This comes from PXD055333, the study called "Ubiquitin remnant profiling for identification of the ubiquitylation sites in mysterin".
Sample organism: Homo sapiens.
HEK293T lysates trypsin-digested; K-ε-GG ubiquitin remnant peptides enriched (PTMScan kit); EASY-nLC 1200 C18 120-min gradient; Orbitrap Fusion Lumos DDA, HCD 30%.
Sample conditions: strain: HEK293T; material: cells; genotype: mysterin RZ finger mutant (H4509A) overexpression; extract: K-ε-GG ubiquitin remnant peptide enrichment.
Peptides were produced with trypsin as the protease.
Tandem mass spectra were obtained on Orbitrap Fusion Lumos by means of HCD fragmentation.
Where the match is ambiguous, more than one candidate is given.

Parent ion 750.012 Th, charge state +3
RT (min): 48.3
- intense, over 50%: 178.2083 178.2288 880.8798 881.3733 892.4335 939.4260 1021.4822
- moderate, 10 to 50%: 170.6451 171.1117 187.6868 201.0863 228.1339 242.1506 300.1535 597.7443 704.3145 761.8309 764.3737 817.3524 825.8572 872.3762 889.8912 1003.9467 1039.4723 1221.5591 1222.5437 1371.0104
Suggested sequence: GLAEVQQDGEAEEGATSDGEKK (prob. 0.99)
PTMs: none | Calculated mass: 2247.0139 Da | Explained intensity: 73% | Bond coverage: 11 of 21 | Protein: A-kinase anchor protein 12 (AKAP12, Q02952) | Residues: 582-603 | Species: Homo sapiens | Order not fixed by the main ion series: G1-L2, G9-E10, A11-E12, G14-A15, T16-K22
Identified fragments: y7 at 764.3737 | y9 at 892.4335 | y10 at 1021.4822 | y12 at 1221.5591 | y14^2 at 704.3145 | y15^2 at 761.8309 | y16^2 at 825.8572 | y17^2 at 889.8912 | y18^2 at 939.4260 | y19^2 at 1003.9467 | y20^2 at 1039.4723 | b2 at 171.1117 | b3 at 242.1506 | y16-NH3^2 at 817.3524 | y17-H2O^2 at 880.8798 | y17-NH3^2 at 881.3733 | internal-AE at 201.0863 | internal-VQ at 228.1339 | internal-AEV at 300.1535